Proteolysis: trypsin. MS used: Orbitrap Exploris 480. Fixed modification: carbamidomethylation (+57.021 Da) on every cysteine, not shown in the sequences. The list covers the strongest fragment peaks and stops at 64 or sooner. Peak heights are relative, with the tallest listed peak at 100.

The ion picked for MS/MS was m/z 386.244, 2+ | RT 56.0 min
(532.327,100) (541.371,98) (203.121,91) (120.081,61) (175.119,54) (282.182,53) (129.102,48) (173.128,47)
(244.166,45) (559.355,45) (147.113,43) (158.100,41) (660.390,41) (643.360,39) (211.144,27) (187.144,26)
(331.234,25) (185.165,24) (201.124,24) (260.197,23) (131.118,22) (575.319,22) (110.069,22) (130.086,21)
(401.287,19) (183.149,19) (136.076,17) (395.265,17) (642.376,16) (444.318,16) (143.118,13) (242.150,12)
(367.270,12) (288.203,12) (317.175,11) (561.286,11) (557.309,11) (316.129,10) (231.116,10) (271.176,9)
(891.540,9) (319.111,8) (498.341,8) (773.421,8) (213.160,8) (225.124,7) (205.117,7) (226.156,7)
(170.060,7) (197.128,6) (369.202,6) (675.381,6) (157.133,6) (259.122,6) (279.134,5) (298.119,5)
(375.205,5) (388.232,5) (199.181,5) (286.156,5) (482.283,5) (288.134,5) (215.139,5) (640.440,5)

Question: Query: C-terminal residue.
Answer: K, lysine.

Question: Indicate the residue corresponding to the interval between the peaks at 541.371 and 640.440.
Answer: That is a gap of 99.069, so it matches valine (V) (residue mass 99.068).

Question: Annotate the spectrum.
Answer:
- 147.113: y1
- 260.197: y2
- 331.234: y3
- 444.318: y4
- 541.371: y5
- 640.440: y6
- 231.116: b2
- 129.102: y1-H2O
- 130.086: y1-NH3
- 203.121: a2
- 282.182: internal PLA
- 395.265: internal PLAL

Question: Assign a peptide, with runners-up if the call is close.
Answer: MVPLALK (confidence 0.99)

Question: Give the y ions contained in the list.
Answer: y1, y2, y3, y4, y5 and y6.

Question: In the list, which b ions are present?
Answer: b2.

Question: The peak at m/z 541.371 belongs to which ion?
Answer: At m/z 541.371 the ion is y5, which denotes the last 5 residues (PLALK), charge 1+.

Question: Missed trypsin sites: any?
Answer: There are none.